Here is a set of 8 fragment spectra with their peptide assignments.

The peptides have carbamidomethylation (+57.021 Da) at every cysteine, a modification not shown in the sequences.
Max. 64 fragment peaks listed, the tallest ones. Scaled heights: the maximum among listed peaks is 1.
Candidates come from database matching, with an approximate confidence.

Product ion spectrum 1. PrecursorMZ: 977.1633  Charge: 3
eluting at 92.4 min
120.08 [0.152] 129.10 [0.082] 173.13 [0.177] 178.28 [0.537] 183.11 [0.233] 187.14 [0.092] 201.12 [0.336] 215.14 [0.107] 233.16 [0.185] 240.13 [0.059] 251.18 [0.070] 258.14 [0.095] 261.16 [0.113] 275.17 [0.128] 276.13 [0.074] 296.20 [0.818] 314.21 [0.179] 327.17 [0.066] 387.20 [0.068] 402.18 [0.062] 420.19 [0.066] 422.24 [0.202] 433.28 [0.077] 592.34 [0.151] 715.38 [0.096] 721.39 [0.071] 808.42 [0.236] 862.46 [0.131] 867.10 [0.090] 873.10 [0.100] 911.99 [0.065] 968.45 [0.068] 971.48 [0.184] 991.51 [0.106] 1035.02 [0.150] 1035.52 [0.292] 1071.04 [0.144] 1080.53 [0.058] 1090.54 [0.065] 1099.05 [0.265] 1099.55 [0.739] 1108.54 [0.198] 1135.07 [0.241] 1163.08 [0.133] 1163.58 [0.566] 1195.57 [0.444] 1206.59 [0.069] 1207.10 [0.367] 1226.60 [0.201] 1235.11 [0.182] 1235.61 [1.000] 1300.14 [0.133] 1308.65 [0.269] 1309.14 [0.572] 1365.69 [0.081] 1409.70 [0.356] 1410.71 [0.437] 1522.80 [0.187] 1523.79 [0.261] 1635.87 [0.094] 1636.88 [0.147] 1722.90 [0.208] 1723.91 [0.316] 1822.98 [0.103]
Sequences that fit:
* VTIFGSGAGASCVSLLTLSHYSEGLFQK (prob. 99%)
Molecular formula: C131H205N33O41S; Precursor mass error: -0.4 ppm; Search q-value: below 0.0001
Fragment annotation:
b3-H2O: 296.20
y10: 1195.57
y12 isotope: 1410.71
y12: 1409.70
b2: 201.12
y15 isotope: 1723.91
y18 2+ isotope: 1035.52
y11: 1308.65
y20 2+: 1099.05
y13 isotope: 1523.79
y7: 808.42
b2-H2O: 183.11
y15: 1722.90
y3: 422.24
y9: 1108.54
y13: 1522.80
internal-IF-CO: 233.16
y8: 971.48
y24 2+: 1235.11
b3: 314.21
a2: 173.13
immonium F: 120.08
y5: 592.34
y18 2+: 1035.02
y14 isotope: 1636.88
y22 2+: 1163.08
y2: 275.17
internal-IF: 261.16
internal-TI: 215.14
y17 2+: 991.51
b8-H2O: 715.38
y2-NH3: 258.14
y14: 1635.87
internal-TI-CO: 187.14
y1-H2O: 129.10
internal-FQ: 276.13
y6: 721.39
y23 2+: 1206.59

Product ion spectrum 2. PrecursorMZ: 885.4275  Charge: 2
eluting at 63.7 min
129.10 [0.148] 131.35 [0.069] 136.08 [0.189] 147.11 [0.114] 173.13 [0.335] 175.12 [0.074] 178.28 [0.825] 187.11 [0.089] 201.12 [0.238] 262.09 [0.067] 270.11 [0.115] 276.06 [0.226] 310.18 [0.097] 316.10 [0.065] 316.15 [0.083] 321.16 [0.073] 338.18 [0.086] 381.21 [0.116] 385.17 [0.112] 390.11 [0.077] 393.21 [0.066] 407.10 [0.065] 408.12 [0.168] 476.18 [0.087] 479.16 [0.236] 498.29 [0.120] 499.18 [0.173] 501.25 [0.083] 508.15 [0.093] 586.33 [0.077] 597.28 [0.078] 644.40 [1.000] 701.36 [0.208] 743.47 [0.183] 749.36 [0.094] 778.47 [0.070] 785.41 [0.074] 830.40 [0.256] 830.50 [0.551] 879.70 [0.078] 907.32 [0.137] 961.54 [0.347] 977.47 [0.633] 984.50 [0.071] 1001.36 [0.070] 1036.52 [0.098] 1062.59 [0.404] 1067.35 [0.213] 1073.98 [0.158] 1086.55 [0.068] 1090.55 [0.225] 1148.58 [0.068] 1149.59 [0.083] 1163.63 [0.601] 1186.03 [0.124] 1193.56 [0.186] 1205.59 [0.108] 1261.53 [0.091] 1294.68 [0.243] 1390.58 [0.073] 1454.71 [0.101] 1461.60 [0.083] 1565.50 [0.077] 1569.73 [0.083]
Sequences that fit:
* TVDCMTTMSVPSTLVK (prob. 99%)
Molecular formula: C73H128N18O26S3; Precursor mass error: -0.3 ppm; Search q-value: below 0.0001; Protein: WD repeat and FYVE domain-containing protein 3 (WDFY3, Q8IZQ1)
Fragment annotation:
y6: 644.40
y11: 1163.63
y8: 830.50
y10: 1062.59
y9: 961.54
a2: 173.13
y12: 1294.68
b2: 201.12
y7: 743.47
y1-H2O: 129.10
internal-PSTLV: 498.29
y1: 147.11
y13: 1454.71
internal-DCMT: 508.15
b4: 476.18
b3: 316.15
y14: 1569.73
internal-DCM: 407.10

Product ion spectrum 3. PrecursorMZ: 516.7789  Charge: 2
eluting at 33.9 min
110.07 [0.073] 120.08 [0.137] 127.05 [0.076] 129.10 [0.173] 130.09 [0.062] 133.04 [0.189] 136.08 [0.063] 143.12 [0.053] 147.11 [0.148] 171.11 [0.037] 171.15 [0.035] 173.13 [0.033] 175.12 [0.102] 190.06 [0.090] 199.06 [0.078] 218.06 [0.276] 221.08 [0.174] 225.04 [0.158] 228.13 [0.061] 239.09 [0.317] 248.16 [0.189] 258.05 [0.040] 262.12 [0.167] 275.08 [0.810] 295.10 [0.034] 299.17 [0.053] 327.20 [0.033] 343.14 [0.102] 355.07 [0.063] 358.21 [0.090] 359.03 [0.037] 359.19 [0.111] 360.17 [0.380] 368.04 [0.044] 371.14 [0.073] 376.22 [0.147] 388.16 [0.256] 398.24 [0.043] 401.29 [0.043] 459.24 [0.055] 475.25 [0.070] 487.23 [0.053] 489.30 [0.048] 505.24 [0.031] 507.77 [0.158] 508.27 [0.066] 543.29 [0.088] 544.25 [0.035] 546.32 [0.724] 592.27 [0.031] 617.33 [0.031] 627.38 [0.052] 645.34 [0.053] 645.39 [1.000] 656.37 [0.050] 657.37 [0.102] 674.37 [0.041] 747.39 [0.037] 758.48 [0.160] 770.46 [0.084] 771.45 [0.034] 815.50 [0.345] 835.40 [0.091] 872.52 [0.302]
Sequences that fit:
* CGGIVGIQTK (prob. 99%)
Molecular formula: C43H77N13O14S; Precursor mass error: -0.1 ppm; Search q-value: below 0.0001; Protein: Gasdermin-E (GSDME, O60443)
Fragment annotation:
y6: 645.39
b3: 275.08
y5: 546.32
a4: 360.17
y8: 815.50
y9: 872.52
b2: 218.06
b4: 388.16
a1: 133.04
y2: 248.16
y1-H2O: 129.10
y7: 758.48
prec-H2O 2+: 507.77
y1: 147.11
y3: 376.22
y3-NH3: 359.19
y3-H2O: 358.21
a2: 190.06
prec-NH3 2+: 508.27
y1-NH3: 130.09
internal-GGI: 228.13
a5: 459.24
b5: 487.23
internal-GI-CO: 143.12
internal-GIQ: 299.17
y6-H2O: 627.38
y4: 489.30
internal-VGIQ: 398.24
internal-GI: 171.11
b6: 544.25
internal-GGIV: 327.20

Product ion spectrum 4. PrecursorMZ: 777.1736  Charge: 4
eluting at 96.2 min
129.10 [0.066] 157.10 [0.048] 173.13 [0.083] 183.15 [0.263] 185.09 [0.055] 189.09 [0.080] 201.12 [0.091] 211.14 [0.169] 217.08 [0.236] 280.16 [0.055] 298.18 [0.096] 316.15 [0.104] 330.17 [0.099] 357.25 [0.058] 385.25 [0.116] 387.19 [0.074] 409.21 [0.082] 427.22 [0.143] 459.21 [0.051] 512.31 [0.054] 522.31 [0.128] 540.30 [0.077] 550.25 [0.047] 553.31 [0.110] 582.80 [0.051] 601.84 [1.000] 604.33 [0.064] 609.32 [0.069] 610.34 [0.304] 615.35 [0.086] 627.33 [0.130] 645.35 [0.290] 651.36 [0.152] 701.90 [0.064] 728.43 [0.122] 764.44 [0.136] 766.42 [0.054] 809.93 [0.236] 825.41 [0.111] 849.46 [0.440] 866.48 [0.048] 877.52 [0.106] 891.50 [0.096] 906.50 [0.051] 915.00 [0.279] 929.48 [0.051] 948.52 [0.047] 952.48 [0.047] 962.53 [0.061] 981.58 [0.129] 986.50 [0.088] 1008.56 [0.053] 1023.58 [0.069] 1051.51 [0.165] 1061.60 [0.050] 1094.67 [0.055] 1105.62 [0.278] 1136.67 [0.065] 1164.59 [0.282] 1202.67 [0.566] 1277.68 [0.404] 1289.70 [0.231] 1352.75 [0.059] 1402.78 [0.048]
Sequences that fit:
* SEVAYKFPELLPLSELSPPMLIEHPLR (prob. 99%)
Molecular formula: C145H229N33O40S; Precursor mass error: +1.0 ppm; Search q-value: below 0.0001; Protein: E3 ubiquitin-protein ligase UBR2 (UBR2, Q8IWV8)
Fragment annotation:
y10 2+: 601.84
y10: 1202.67
b11: 1277.68
y16 3+: 610.34
y11 2+: 645.35
b10: 1164.59
y16 2+: 915.00
y9: 1105.62
internal-LP-CO: 183.15
b2: 217.08
y14 2+: 809.93
y11: 1289.70
internal-LP: 211.14
b9: 1051.51
y5: 651.36
internal-PLSE: 427.22
y6: 764.44
internal-PLSELS: 627.33
y4: 522.31
y3: 385.25
b7: 825.41
y9 2+: 553.31
y7: 877.52
b3: 316.15
internal-LSE: 330.17
internal-PLS: 298.18
internal-LS: 201.12
internal-LS-CO: 173.13
a2: 189.09
internal-PLSEL: 540.30
b4: 387.19
y12 2+: 701.90
y17-H2O 2+: 962.53
internal-PLS-H2O: 280.16
internal-SP: 185.09
y13 2+: 766.42
y8: 1008.56
y16-NH3 2+: 906.50
b10 2+: 582.80
internal-SP-CO: 157.10
y12: 1402.78
y15 2+: 866.48
b5: 550.25

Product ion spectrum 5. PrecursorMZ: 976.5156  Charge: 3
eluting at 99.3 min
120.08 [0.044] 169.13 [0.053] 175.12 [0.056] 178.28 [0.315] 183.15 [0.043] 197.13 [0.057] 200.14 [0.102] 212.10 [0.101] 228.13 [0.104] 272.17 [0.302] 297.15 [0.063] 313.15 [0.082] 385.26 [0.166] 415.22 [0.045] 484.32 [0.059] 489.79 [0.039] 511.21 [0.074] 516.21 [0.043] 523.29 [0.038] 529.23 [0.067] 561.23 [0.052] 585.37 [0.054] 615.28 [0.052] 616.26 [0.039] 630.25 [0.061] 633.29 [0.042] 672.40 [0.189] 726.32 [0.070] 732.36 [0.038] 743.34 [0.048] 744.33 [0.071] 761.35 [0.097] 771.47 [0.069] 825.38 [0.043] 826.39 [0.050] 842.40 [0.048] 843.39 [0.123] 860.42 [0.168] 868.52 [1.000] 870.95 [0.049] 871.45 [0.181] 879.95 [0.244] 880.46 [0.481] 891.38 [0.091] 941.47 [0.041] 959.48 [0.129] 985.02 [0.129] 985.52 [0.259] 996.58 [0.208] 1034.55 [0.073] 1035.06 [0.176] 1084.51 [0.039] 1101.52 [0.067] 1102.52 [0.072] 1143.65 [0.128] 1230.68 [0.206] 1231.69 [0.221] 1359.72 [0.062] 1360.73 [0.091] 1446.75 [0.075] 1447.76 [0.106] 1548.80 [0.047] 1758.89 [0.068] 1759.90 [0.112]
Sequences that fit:
* NLSMDSLVVPLPNTSESFQPVSTVLPR (prob. 99%)
Molecular formula: C129H211N33O42S; Precursor mass error: +4.8 ppm; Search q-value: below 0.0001; Protein: Transmembrane protein 200A (TMEM200A, Q86VY9)
Fragment annotation:
y8: 868.52
y16 2+ isotope: 880.46
y2: 272.17
y18 2+ isotope: 985.52
y16 2+: 879.95
y11 isotope: 1231.69
y9: 996.58
y11: 1230.68
y6: 672.40
y16-NH3 2+: 871.45
y19 2+ isotope: 1035.06
b8: 860.42
y3: 385.26
b9: 959.48
y18 2+: 985.02
y10: 1143.65
b8-NH3: 843.39
y16 isotope: 1759.90
y13 isotope: 1447.76
b2: 228.13
a2: 200.14
internal-PN: 212.10
b7: 761.35
y12 isotope: 1360.73
internal-PNT: 313.15
y13: 1446.75
y19 2+: 1034.55
b7-NH3: 744.33
y7: 771.47
y16: 1758.89
internal-PNTSE: 529.23
b3-H2O: 297.15
y12: 1359.72
b6-H2O: 630.25
y4: 484.32
internal-VP: 197.13
y1: 175.12
y5: 585.37
internal-VP-CO: 169.13
b5: 561.23
y16-H2O 2+: 870.95
b8-H2O: 842.40
b7-H2O: 743.34
internal-DSLV: 415.22
immonium F: 120.08
b9-H2O: 941.47
y9-H2O 2+: 489.79
internal-PNTSES: 616.26
internal-PLPNT: 523.29

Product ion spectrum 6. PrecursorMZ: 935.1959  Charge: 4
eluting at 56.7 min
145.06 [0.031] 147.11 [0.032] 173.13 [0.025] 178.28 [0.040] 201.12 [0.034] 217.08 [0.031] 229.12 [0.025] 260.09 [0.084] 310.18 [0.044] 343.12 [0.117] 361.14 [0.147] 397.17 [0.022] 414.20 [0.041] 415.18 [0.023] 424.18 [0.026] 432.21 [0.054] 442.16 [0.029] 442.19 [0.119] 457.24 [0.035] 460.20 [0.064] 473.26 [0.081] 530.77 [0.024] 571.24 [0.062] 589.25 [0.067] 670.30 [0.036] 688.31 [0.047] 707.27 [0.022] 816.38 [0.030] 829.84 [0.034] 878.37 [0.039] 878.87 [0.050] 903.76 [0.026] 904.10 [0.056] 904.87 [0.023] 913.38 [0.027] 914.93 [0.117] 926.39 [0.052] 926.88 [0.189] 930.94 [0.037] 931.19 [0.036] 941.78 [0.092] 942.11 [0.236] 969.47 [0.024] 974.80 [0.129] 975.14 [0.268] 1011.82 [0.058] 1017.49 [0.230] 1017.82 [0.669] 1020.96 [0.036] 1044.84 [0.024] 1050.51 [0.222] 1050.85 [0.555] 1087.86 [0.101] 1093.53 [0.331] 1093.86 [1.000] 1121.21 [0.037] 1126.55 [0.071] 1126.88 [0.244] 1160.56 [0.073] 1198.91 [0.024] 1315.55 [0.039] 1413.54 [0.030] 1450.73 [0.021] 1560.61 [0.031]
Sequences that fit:
* SGDTVEVQVNGNLVREPDHMELEEDRAGQLNMR (prob. 90%)
Molecular formula: C152H249N49O57S2; Precursor mass error: +0.3 ppm; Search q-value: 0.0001; Protein: Proton-coupled zinc antiporter SLC30A1 (SLC30A1, Q9Y6M5)
Fragment annotation:
y28 3+ isotope: 1093.86
y26 3+ isotope: 1017.82
y27 3+ isotope: 1050.85
y28 3+: 1093.53
y25 3+ isotope: 975.14
y29 3+ isotope: 1126.88
y24 3+ isotope: 942.11
y26 3+: 1017.49
y27 3+: 1050.51
b4: 361.14
y25 3+: 974.80
b5-H2O: 442.19
y15 2+: 914.93
b4-H2O: 343.12
y24 3+: 941.78
b3: 260.09
y8 2+: 473.26
y29 3+: 1126.55
b6: 589.25
b5: 460.20
b6-H2O: 571.24
y23 3+ isotope: 904.10
a5: 432.21
b7: 688.31
prec-NH3 4+: 930.94
y17 2+: 1020.96
b7-H2O: 670.30
prec-NH3 4+ isotope: 931.19
b2: 145.06
y23 3+: 903.76
y9 2+: 530.77

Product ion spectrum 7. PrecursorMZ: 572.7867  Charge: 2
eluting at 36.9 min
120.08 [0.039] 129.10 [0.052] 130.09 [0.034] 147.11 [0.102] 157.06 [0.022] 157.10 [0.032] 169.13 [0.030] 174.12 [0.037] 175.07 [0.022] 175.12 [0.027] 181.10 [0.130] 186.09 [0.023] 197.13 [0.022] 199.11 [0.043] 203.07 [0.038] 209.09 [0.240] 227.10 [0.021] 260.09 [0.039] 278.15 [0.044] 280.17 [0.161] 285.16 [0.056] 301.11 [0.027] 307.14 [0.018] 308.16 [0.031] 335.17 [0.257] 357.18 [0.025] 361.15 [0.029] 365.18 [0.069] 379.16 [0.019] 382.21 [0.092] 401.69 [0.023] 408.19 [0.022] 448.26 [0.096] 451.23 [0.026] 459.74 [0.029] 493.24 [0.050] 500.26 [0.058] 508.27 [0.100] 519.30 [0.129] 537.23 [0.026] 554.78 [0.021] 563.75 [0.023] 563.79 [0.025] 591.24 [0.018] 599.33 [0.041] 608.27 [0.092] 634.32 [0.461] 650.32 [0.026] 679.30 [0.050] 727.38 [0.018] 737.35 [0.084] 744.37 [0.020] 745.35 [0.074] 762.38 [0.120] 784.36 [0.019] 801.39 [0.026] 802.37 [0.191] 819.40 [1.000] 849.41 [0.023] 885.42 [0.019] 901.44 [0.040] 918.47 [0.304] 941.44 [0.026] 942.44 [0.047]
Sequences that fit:
* EPVGQDALGMK (prob. 99%)
Molecular formula: C48H81N13O17S; Precursor mass error: -0.5 ppm; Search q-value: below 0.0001; Protein: Neurogenic locus notch homolog protein 3 (NOTCH3, Q9UM47)
Fragment annotation:
y8: 819.40
y6: 634.32
y9: 918.47
y3: 335.17
b2-H2O: 209.09
y8-NH3: 802.37
y5: 519.30
y7: 762.38
y1: 147.11
y10 2+: 508.27
y4: 448.26
b6-H2O: 608.27
internal-PVGQ: 382.21
y7-NH3: 745.35
b4-H2O: 365.18
internal-VGQ: 285.16
y1-H2O: 129.10
b7-H2O: 679.30
b5-H2O: 493.24
y2: 278.15
a2: 199.11
y9-NH3: 901.44
y1-NH3: 130.09
internal-VG: 157.10
b3-H2O: 308.16
internal-PV-CO: 169.13
y9 2+: 459.74
internal-GQD: 301.11
y8-H2O: 801.39
y9-NH3 2+: 451.23
internal-DALG: 357.18
y8-NH3 2+: 401.69
b9-H2O: 849.41
internal-GQ: 186.09
internal-PV: 197.13
b2: 227.10
y7-H2O: 744.37

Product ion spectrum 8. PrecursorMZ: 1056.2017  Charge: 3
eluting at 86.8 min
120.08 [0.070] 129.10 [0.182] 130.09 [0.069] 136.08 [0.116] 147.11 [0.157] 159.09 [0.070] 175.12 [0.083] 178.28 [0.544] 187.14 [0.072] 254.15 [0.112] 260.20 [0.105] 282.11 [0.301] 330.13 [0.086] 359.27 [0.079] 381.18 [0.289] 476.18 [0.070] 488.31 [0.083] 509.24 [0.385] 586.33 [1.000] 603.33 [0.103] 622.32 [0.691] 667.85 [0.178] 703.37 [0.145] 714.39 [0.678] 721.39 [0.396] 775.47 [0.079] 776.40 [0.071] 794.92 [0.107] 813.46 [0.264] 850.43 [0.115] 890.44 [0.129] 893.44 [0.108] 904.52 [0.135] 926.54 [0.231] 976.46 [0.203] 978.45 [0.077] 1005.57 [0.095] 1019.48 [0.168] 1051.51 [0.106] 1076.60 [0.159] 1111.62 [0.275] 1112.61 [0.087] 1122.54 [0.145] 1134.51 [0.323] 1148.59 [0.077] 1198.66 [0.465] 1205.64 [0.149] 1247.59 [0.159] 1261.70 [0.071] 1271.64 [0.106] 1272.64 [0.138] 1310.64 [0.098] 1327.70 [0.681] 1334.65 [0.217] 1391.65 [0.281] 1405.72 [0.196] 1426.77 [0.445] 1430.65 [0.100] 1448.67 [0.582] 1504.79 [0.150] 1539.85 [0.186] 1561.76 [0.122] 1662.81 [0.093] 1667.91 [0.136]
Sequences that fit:
* KVLASYLETAEEAVTLGGSLDENCQEVLK (prob. 99%)
Molecular formula: C136H224N34O50S; Precursor mass error: +2.6 ppm; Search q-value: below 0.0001; Protein: Pleckstrin homology domain-containing family M member 1 (PLEKHM1, Q9Y4G2)
Fragment annotation:
y13: 1448.67
y9: 1134.51
y12: 1391.65
b13: 1405.72
y1-H2O: 129.10
b12 2+: 667.85
y8: 1019.48
y10: 1247.59
b10: 1076.60
y1: 147.11
b14: 1504.79
b11: 1205.64
b13 2+: 703.37
b8: 904.52
y7: 890.44
y14: 1561.76
immonium Y: 136.08
b15-NH3 2+: 794.92
y2: 260.20
b11 2+: 603.33
b9: 1005.57
y15: 1662.81
internal-AEE: 330.13
y4: 488.31
y3: 359.27
b7: 775.47
y6: 776.40
y1-NH3: 130.09

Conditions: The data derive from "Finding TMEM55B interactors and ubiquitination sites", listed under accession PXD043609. The sample originates from Homo sapiens. Sample conditions: strain: U2OS; material: cells; genotype: overexpression of TMEM55B-GFP; extract: GFP immunoprecipitation, gel bands. The protease here was trypsin. Instrument used: Orbitrap Fusion Lumos. Fragmentation used: HCD.